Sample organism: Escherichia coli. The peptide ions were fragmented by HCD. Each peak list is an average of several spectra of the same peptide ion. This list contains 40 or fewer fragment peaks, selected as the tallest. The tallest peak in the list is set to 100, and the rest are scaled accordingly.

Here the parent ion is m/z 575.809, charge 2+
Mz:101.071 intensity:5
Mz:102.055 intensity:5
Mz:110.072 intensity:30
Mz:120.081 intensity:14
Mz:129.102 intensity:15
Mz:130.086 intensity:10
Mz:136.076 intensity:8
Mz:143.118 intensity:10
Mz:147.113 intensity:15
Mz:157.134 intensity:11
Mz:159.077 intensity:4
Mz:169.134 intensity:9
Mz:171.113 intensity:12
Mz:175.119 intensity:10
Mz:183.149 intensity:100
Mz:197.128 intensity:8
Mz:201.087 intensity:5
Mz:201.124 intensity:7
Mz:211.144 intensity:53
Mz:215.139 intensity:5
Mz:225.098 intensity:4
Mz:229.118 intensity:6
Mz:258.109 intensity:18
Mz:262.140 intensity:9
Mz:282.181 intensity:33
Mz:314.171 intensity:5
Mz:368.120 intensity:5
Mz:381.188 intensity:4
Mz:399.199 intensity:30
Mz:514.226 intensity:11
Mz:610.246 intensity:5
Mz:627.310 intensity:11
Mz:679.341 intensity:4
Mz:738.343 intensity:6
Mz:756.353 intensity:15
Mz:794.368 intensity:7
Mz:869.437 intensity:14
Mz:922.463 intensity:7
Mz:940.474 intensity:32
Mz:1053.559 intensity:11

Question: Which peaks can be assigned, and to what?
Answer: {"a2": 183.149, "b2": 211.144, "b3": 282.181, "y8": 940.474, "y3": 399.199, "imm H": 110.072, "y1-H2O": 129.102, "y1": 147.113, "y6": 756.353, "y7": 869.437, "y4": 514.226, "y5": 627.310, "y9": 1053.559, "y1-NH3": 130.086, "y2": 262.140, "int LD-CO": 201.124, "y8-H2O": 922.463, "y6-H2O": 738.343, "int LD": 229.118, "int DHD": 368.120, "int AIE": 314.171, "imm E": 102.055, "y3-H2O": 381.188}

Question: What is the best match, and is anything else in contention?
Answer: PLAIELDHDK, 99%